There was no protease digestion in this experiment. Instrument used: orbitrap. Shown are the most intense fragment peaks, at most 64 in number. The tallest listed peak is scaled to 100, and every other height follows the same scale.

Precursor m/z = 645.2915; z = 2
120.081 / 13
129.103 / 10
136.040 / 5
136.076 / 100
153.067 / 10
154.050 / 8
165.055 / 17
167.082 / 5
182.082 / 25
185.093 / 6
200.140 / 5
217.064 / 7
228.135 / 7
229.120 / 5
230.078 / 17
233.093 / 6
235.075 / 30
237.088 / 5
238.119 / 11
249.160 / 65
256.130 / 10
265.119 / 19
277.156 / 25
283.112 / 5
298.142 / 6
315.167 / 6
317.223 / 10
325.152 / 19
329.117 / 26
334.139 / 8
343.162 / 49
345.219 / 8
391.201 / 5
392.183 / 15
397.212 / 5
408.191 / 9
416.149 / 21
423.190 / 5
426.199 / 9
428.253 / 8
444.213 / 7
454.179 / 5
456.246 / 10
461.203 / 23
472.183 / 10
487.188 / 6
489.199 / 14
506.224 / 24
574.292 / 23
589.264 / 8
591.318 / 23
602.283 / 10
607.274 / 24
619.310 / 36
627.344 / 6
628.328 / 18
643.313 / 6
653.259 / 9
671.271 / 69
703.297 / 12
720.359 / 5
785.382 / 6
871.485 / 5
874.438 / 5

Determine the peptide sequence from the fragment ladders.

A precursor at m/z 645.2915 with charge 2+ means a neutral mass of 1288.568 Da.

From a start of water plus a proton (19.018), the y ions read from the C-terminal end:
y1 182.082: +163.064 = Y
y2 329.117: +147.035 = M(+15.99)
y3 416.149: +87.032 = S
y4 487.188: +71.039 = A
y6 671.271: +184.083 = possibly P + S
Difference between MH+ and the last y ion: 618.30 = residues not identified by this step

b ions, from the N-terminus, starting at a proton (1.007):
b2 277.156: +276.149 = possibly L/I + Y
b3 392.183: +115.027 = D
b4 506.224: +114.041 = N
b5 619.310: +113.086 = L/I
b? 874.438: +255.128 = residues not identified by this step
Difference between MH+ less water and the last b ion: 397.13 = residues not identified by this step

Result: [276.149 Da]DNL[184.083 Da]ASM[Oxidation]Y, incomplete where a mass is shown. L is written for L/I.

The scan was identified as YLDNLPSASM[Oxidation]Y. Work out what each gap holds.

The gap of 276.149 is YL, calculated 276.147.
The gap of 184.083 is PS, calculated 184.085.
Calculated mass 1288.565 Da; observed 1288.568 Da.

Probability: 99%
Matched peaks:
  136.076 imm(Y)
  167.082 internal PS-H2O
  182.082 y1
  185.093 internal PS
  200.140 internal NL-CO
  217.064 internal SM[Oxidation]-H2O
  228.135 internal NL
  229.120 internal LD
  230.078 internal DN
  235.075 internal SM[Oxidation]
  238.119 internal PSA-H2O
  249.160 a2
  256.130 internal PSA
  265.119 y2-CH4SO
  277.156 b2
  329.117 y2
  343.162 internal LDN
  392.183 b3
  416.149 y3
  423.190 y4-CH4SO
  456.246 internal LDNL
  487.188 y4
  489.199 b4-NH3
  506.224 b4
  591.318 a5
  602.283 b5-NH3
  607.274 y6-CH4SO
  619.310 b5
  653.259 y6-H2O
  671.271 y6
  720.359 y7-CH4SO
  785.382 b7-H2O
  874.438 b8